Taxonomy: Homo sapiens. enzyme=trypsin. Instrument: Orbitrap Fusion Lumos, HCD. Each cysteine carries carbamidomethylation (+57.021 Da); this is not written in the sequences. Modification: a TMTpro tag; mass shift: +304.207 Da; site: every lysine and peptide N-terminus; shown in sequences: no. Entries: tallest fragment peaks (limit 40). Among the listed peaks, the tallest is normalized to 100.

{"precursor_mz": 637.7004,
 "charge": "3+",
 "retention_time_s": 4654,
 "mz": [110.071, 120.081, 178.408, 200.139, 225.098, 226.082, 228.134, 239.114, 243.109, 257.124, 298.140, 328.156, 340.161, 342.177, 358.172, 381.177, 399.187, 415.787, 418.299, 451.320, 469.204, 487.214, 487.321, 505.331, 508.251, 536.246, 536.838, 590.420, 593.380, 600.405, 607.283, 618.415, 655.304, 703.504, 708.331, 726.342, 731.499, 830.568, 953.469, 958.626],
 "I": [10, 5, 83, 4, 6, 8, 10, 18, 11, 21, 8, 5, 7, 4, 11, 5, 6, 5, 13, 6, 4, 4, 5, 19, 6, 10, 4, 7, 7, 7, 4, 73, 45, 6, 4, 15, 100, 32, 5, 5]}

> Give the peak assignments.
110.071 H immonium, 200.139 int VQ-CO, 228.134 int VQ, 239.114 y(2)-H2O, 243.109 int QN, 257.124 y(2), 298.140 int PAE, 328.156 y(6)(2+), 340.161 y(3)-H2O, 342.177 int VQN, 358.172 y(3), 399.187 int PAET, 418.299 b(1), 469.204 y(4)-H2O, 487.214 y(4), 487.321 b(2)-H2O, 505.331 b(2), 536.246 int PAETH, 590.420 a(3), 600.405 b(3)-H2O, 618.415 b(3), 655.304 y(6), 703.504 a(4), 708.331 y(7)-H2O, 726.342 y(7), 731.499 b(4), 830.568 b(5), 953.469 y(9), 958.626 b(6)

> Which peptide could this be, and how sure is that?
LSLLVQNLAPAETHT (0.99)

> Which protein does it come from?
Inositol polyphosphate 1-phosphatase (INPP1, P49441), residues 385 to 399.